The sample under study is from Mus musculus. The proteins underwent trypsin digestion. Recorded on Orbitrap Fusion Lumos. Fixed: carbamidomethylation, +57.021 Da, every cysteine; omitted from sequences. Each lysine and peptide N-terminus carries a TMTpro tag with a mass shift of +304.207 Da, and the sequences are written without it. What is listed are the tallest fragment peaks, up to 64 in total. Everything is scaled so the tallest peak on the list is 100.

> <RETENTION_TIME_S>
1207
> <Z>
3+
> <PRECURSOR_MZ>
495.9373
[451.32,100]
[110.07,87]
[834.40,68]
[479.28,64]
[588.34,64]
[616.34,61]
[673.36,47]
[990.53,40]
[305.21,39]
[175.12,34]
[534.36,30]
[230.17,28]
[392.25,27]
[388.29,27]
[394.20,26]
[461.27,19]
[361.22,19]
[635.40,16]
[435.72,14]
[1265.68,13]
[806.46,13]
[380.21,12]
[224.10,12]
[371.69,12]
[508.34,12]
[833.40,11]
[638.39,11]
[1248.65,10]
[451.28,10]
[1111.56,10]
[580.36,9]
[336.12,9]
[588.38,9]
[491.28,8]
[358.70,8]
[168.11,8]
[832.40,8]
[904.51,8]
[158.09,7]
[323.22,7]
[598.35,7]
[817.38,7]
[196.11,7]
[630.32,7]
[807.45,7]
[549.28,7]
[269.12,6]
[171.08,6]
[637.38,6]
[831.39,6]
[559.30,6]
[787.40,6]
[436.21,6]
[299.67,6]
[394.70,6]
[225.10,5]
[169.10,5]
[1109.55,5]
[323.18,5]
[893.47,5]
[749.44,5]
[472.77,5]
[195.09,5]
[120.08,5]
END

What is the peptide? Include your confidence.
SSHGNTM(ox)K
Certainty: almost certain, 99%

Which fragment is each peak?
y1 (451.32), immonium H (110.07), b2 (479.28), a3 (588.34), b3 (616.34), b4 (673.36), whole tag (305.21), y2-CH4SO (534.36), b1 (392.25), b5(2+) (394.20), b2-H2O (461.27), y3-CH4SO (635.40), b6-H2O(2+) (435.72), y5-CH4SO (806.46), a2 (451.28), y2 (598.35), b5 (787.40), b6-NH3(2+) (436.21), b3-H2O(2+) (299.67), int. SH (225.10), y4-CH4SO (749.44), int. HG (195.09)

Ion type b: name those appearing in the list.
b1, b2, b3, b4 and b5.